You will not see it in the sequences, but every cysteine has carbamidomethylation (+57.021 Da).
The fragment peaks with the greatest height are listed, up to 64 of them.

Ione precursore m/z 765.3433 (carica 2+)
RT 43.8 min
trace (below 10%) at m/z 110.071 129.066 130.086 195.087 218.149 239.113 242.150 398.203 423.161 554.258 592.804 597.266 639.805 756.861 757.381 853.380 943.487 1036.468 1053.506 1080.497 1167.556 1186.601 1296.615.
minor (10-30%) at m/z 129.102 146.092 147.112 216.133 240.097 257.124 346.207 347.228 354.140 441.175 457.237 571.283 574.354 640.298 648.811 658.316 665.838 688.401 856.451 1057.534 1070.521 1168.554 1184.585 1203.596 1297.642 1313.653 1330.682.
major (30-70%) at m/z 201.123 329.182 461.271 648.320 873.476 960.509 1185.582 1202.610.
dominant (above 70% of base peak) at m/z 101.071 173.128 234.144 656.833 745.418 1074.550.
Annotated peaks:
| m/z | ion |
|---|---|
| 110.071 | immonium H |
| 129.102 | y1-H2O |
| 130.086 | y1-NH3 |
| 147.112 | y1 |
| 195.087 | b2 |
Top candidate: HGNWCNTADVVEK
Confidence in the match: possible, 60%
Likely co-fragmented peptide: SLQQNSQGNINISK [z=2] - b2 201.123, y2 234.144, b3 329.182, y3 347.228, b4 457.237, y4 461.271, b5 571.283, y5 574.354, b6 658.316, y6 688.401, y7 745.418, y8 873.476, y9 960.509, b10 1070.521, y10 1074.550, y11 1202.610, b12 1297.642

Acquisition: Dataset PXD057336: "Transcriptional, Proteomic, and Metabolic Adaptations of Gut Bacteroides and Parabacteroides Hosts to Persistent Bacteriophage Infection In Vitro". The peptides result from digestion with trypsin. Fragmentation was carried out by HCD, with Orbitrap Exploris 480 as the instrument.